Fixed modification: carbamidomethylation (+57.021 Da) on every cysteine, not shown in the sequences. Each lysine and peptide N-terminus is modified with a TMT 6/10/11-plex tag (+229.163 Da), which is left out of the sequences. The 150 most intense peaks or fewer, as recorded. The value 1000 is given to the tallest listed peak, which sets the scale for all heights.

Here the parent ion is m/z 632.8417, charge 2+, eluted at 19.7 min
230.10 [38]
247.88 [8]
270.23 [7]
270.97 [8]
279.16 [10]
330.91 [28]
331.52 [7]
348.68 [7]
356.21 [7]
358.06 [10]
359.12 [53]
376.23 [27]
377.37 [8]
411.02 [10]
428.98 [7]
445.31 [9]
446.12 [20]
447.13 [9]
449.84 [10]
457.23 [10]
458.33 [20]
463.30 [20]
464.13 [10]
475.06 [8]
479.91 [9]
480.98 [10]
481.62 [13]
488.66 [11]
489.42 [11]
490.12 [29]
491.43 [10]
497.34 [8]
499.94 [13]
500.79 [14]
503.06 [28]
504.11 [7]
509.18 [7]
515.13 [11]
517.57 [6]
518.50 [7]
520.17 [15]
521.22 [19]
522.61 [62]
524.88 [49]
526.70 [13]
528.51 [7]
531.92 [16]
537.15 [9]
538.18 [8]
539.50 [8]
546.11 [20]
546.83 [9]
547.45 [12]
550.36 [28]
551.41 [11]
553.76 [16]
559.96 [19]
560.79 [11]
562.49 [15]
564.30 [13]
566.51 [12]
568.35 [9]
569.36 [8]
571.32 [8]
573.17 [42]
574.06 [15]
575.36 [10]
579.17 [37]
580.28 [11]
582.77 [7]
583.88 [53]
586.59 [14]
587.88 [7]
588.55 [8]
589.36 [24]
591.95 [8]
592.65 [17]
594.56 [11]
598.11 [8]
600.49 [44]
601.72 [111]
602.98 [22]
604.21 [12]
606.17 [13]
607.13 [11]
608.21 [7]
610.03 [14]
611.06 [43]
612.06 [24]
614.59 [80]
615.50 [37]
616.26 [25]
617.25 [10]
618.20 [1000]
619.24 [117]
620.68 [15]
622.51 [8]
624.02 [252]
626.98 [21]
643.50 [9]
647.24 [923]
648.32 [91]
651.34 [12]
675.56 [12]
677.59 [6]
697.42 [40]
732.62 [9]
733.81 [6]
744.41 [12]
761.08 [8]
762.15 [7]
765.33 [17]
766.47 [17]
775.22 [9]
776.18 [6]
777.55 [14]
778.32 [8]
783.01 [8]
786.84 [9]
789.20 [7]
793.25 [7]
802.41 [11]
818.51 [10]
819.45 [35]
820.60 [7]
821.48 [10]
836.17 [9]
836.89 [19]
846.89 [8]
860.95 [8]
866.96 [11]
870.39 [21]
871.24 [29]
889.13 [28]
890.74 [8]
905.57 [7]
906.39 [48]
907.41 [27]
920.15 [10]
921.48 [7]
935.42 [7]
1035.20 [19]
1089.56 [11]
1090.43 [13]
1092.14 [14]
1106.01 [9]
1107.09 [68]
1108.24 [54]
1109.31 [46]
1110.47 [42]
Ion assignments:
m/z 376.23: y1 +K
m/z 463.30: y2 +S
m/z 550.36: y3 +S
m/z 647.24: y4 +P
m/z 819.45: y6 +GD
m/z 906.39: y7 +S
m/z 359.12: b1 +E
m/z 503.06: b3 +SG
m/z 618.20: b4 +D
m/z 871.24: b7-H2O
m/z 624.02: p-H2O++
m/z 377.37: y1 M+1
m/z 504.11: b3 M+1
m/z 551.41: y3 M+1
m/z 619.24: b4 M+1
m/z 648.32: y4 M+1
m/z 820.60: y6 M+1
m/z 907.41: y7 M+1
Potential peptides:
- ESGDPSSK | 0.99
Mods: only the fixed ones; Chemical formula: C47[13C]8H91N11[15N]2O20; Precursor error: -1.9 ppm; Share of listed intensity explained: 55%; Bond coverage: 7 of 7; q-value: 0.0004; Peptide ends: one end was not made by the enzyme

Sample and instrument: The sample was obtained from Mus musculus. Sample conditions: material: jejunal tissue. The enzyme used for digestion was trypsin. MS/MS on Orbitrap Fusion Lumos, fragmentation by CID. Fragment masses are of low resolution, good to about 0.5 m/z.